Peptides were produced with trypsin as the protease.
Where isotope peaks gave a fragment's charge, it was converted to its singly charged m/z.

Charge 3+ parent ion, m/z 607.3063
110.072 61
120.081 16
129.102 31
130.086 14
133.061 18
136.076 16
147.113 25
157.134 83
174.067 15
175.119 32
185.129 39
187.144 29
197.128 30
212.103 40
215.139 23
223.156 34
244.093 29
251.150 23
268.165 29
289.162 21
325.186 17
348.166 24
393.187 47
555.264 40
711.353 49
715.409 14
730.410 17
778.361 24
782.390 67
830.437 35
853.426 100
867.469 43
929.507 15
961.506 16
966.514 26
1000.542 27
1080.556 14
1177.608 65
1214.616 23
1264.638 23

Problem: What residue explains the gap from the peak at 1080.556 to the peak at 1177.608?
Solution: The step is 97.052; proline (P) has residue mass 97.053 and matches it.

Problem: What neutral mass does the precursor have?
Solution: The m/z less the proton mass (1.00728), all multiplied by 3, is 1818.897 Da.

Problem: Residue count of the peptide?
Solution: Length: 17 residues.

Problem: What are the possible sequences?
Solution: ALDQQSPNIAAGVHENR (prob. 99%)

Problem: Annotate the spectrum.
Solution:
110.072,immonium H
157.134,a_2
175.119,y_1
185.129,b_2
212.103,internal-PN
244.093,internal-DQ
289.162,y_2
325.186,internal-PNI
555.264,y_4
711.353,y_6
782.390,y_7
853.426,y_8
966.514,y_9
1080.556,y_10
1177.608,y_11
1264.638,y_12

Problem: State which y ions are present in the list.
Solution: y1, y2, y4, y6, y7, y8, y9, y10, y11 and y12.

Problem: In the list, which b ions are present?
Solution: b2.

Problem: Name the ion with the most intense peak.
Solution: mz=853.426; ion=y_8; description=the last 8 residues (AAGVHENR), charge 1+